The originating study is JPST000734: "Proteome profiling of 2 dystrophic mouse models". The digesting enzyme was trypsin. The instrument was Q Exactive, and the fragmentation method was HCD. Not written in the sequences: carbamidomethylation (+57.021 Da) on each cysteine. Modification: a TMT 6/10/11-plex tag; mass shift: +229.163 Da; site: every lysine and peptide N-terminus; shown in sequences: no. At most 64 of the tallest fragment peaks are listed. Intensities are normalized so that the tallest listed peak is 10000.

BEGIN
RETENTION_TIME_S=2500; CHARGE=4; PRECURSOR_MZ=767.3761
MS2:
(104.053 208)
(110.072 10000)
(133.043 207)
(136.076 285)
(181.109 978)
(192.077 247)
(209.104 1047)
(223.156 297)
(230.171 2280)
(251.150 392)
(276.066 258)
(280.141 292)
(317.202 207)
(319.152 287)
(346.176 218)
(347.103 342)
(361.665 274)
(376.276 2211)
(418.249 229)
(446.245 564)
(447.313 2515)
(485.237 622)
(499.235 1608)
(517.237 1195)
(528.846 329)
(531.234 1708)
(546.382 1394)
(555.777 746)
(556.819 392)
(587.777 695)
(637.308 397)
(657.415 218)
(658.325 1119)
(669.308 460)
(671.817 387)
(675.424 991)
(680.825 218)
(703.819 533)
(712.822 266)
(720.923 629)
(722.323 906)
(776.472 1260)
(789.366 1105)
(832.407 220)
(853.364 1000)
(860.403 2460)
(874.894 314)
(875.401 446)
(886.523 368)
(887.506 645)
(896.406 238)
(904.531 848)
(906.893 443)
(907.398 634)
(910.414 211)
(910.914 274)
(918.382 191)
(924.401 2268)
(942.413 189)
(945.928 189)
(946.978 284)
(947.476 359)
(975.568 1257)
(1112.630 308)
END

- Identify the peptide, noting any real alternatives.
  1) SEM(ox)EMAHLYSLCDAAHAQTEVAK (very strong)

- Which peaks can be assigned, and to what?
  104.053	imm(M)
110.072	imm(H)
133.043	imm(C(cam))
136.076	imm(Y)
181.109	internal AH-CO
209.104	internal AH
223.156	internal HL-CO
230.171	tag ion
251.150	internal HL
276.066	internal CD
280.141	internal AAH
317.202	b1
347.103	internal CDA
376.276	y1
418.249	a2
446.245	b2
447.313	y2
531.234	b7^2
546.382	y3
556.819	y8^2
587.777	b8^2
657.415	y4-H2O
658.325	b4-CH4SO
669.308	b9^2
675.424	y4
703.819	b10-H2O^2
712.822	b10^2
722.323	b4
776.472	y5
789.366	b5-CH4SO
853.364	b5
860.403	b6-CH4SO
886.523	y6-H2O
887.506	y6-NH3
896.406	a6
904.531	y6
906.893	b13^2
907.398	b13^2+i
924.401	b6
942.413	b14^2
946.978	y15^2
947.476	y15^2+i
975.568	y7
1112.630	y8